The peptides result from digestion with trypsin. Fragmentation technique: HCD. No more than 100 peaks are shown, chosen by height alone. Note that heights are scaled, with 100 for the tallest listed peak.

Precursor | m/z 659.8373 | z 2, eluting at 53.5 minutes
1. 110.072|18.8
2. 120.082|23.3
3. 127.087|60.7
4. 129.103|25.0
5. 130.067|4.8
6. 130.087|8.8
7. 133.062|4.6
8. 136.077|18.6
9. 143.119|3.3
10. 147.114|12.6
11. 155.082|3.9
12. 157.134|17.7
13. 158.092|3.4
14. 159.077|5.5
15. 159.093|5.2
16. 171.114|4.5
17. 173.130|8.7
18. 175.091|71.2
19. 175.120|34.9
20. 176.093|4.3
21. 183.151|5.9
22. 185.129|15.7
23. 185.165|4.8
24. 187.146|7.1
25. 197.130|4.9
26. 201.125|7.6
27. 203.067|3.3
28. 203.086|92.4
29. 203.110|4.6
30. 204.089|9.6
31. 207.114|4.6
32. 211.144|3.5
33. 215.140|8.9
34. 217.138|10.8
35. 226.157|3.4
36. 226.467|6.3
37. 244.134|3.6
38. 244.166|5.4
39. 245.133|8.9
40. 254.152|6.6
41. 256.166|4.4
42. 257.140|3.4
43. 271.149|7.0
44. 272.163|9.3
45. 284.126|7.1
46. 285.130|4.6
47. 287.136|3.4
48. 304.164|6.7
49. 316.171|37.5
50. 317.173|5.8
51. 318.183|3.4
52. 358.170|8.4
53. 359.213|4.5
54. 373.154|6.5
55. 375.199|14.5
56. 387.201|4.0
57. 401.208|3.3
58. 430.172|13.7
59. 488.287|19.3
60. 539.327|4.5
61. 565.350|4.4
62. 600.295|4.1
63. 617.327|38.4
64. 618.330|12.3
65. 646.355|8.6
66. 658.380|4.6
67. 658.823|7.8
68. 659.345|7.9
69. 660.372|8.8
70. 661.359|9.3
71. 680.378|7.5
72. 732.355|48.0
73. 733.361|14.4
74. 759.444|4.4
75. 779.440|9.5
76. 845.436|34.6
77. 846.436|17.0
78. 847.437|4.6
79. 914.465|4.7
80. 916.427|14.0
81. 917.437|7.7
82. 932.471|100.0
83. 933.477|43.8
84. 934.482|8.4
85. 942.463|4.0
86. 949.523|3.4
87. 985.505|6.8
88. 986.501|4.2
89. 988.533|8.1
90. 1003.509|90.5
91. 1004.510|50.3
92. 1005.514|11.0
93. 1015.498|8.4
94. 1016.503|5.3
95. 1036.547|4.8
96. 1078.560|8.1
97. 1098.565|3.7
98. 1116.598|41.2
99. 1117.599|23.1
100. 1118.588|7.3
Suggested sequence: AMLASLDELAER
Estimated confidence: near certain, 99%
Chemical formula: C55H95N15O20S; Theoretical neutral mass: 1317.6599 Da; Explained intensity: 68%; Neutral mass: 1317.660 Da
Peak identities:
157.134 int(LA-CO)
158.092 y1-NH3
159.077 int(AS)
173.130 int(SL-CO)
175.091 a2
175.120 y1
176.093 a2 isotope
185.129 int(LA)
201.125 int(SL)
203.086 b2
204.089 b2 isotope
217.138 int(ML-CO)
245.133 int(ML)
254.152 int(LAS-H2O)
272.163 int(LAS)
287.136 y2-NH3
304.164 y2
316.171 b3
317.173 b3 isotope
358.170 y3-NH3
359.213 a4
375.199 y3
387.201 b4
488.287 y4
600.295 y5-NH3
617.327 y5
618.330 y5 isotope
732.355 y6
733.361 y6 isotope
845.436 y7
846.436 y7 isotope
847.437 y7 2nd isotope
914.465 y8-H2O
932.471 y8
933.477 y8 isotope
934.482 y8 2nd isotope
985.505 y9-H2O
986.501 y9-H2O isotope
1003.509 y9
1004.510 y9 isotope
1005.514 y9 2nd isotope
1098.565 y10-H2O
1116.598 y10
1117.599 y10 isotope